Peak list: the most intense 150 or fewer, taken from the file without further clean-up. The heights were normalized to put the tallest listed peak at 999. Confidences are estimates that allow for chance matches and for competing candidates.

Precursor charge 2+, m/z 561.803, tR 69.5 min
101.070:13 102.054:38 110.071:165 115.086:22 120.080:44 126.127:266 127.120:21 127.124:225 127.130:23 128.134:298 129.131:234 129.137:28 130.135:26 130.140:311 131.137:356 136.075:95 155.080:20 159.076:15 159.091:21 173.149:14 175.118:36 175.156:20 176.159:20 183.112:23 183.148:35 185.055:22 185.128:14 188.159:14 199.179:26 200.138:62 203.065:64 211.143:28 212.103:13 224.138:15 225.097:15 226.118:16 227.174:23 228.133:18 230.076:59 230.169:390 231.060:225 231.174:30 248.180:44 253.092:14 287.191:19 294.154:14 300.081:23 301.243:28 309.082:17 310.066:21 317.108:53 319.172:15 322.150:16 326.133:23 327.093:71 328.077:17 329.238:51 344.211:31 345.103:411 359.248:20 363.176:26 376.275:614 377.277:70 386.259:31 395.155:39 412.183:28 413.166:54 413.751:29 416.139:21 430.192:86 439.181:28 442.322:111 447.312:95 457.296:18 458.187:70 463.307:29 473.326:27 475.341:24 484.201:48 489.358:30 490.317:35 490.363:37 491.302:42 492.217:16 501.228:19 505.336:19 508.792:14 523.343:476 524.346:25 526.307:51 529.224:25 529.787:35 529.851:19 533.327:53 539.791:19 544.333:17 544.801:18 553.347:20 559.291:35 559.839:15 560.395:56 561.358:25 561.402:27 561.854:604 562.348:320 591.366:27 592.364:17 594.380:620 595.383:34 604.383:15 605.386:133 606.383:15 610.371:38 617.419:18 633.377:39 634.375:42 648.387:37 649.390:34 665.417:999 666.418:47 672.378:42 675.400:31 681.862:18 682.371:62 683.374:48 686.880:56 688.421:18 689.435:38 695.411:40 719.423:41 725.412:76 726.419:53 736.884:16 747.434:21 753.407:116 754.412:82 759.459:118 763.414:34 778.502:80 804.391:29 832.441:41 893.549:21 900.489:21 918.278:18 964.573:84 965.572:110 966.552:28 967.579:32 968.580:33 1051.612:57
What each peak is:
| m/z | ion |
|---|---|
| 120.080 | imm(F) |
| 126.127 | reporter ion |
| 127.120 | reporter ion |
| 127.124 | reporter ion |
| 127.130 | reporter ion |
| 128.134 | reporter ion |
| 129.131 | reporter ion |
| 129.137 | reporter ion |
| 130.135 | reporter ion |
| 130.140 | reporter ion |
| 131.137 | reporter ion |
| 185.128 | int. IA |
| 200.138 | int. NI-CO |
| 203.065 | a2 |
| 228.133 | int. NI |
| 230.076 | int. DN |
| 230.169 | tag ion |
| 231.060 | b2 |
| 231.174 | tag ion M+1 |
| 317.108 | a3 |
| 327.093 | b3-H2O |
| 328.077 | b3-NH3 |
| 345.103 | b3 |
| 359.248 | y1-NH3 |
| 376.275 | y1 |
| 377.277 | y1 M+1 |
| 430.192 | a4 |
| 458.187 | b4 |
| 501.228 | a5 |
| 505.336 | y2-H2O |
| 523.343 | y2 |
| 524.346 | y2 M+1 |
| 529.224 | b5 |
| 594.380 | y3 |
| 595.383 | y3 M+1 |
| 648.387 | y4-NH3 |
| 665.417 | y4 |
| 666.418 | y4 M+1 |
| 778.502 | y5 |
Likeliest peptide: DDNIAAFK(+229.16), very high, 99%
PTMs: a TMT 6/10/11-plex tag on K8 | Explained intensity: 57% | Backbone bonds with an ion: 6 of 7 | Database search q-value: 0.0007 | From protein: FMN hydroxy acid dehydrogenase domain-containing protein (HAO2, A0ABI8A0E3) | Residues: 36-43 | Species: Felis catus

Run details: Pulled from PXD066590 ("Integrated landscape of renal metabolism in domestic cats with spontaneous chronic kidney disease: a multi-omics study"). Derived from Felis catus. The proteins underwent trypsin digestion. Instrument used: Orbitrap Fusion Lumos.